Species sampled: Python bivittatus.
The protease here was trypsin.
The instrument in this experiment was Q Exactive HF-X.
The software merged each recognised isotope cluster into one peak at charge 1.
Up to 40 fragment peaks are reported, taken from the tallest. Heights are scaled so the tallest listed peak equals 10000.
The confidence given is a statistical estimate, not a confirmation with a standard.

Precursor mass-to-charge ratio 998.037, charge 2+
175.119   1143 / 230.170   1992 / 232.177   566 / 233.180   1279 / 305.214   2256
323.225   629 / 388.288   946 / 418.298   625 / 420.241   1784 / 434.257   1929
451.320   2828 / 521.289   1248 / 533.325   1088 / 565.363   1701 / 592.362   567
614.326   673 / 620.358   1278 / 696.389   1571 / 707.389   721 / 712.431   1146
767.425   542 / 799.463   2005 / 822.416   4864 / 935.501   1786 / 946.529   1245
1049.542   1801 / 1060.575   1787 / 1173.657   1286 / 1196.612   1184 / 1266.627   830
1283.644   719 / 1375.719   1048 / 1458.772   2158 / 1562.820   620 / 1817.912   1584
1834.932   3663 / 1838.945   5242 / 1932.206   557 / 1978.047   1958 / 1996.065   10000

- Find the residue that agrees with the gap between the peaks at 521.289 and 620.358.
  The residue mass of valine (V) is 99.068, which matches the gap of 99.069.

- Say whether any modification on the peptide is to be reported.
  Yes, this peptide has a TMTpro tag on the N-terminus and a TMTpro tag on K12.

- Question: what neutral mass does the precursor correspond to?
  The neutral mass is 1994.059 Da, from (m/z − 1.00728) × 2.

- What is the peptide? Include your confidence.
  1. (+304.21)-ESVSDINFSFNK(+304.21), 99%

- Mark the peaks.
  305.214 -> intact tag; 434.257 -> b1; 451.320 -> y1; 521.289 -> b2; 565.363 -> y2; 592.362 -> a3; 620.358 -> b3; 707.389 -> b4; 712.431 -> y3; 799.463 -> y4; 822.416 -> b5; 935.501 -> b6; 946.529 -> y5; 1049.542 -> b7; 1060.575 -> y6; 1173.657 -> y7; 1196.612 -> b8; 1266.627 -> b9-NH3; 1283.644 -> b9; 1375.719 -> y9

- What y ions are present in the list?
  y1, y2, y3, y4, y5, y6, y7 and y9.

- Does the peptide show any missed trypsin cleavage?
  None present.